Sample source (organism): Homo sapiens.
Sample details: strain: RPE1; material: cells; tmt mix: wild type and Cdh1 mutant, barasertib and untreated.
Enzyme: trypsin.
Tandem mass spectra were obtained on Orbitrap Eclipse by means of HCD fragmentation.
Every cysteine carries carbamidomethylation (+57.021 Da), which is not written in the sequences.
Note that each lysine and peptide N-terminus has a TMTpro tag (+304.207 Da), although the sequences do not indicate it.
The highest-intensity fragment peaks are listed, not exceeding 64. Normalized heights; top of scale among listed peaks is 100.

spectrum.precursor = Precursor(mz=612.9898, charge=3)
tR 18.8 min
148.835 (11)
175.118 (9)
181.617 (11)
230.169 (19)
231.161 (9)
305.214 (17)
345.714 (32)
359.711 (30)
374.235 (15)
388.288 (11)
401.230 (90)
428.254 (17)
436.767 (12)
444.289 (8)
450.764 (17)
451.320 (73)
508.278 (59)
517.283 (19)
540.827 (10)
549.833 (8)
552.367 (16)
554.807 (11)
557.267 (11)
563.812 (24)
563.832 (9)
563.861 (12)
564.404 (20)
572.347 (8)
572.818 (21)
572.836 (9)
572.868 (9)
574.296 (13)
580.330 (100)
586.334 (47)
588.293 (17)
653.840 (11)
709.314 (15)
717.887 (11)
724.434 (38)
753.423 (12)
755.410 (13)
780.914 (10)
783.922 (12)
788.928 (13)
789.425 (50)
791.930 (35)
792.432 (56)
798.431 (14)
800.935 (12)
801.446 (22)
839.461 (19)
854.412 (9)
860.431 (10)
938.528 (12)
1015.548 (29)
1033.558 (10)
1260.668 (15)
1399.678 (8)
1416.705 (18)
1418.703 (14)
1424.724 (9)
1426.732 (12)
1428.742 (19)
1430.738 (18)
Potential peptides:
1. RQET(ph)VDCLK (very high)
Elemental formula: C62[13C]14H132N17[15N]4O26PS | Theoretical neutral mass: 1835.9462 Da | Error: +0.8 ppm | Intensity explained: 43%
Labelled peaks: 451.32: y1 | 564.40: y2 | 724.43: y3 | 839.46: y4 | 938.53: y5 | 231.16: b1++ | 359.71: b3++ | 557.27: b6++ | 572.35: b2-NH3 | 801.45: b4-H3PO4 | 401.23: b4-H3PO4++ | 450.76: b5-H3PO4++ | 1015.55: b6-H3PO4 | 508.28: b6-H3PO4++ | 588.29: b7-H3PO4++ | 580.33: parent-H3PO4+++ | 305.21: whole tag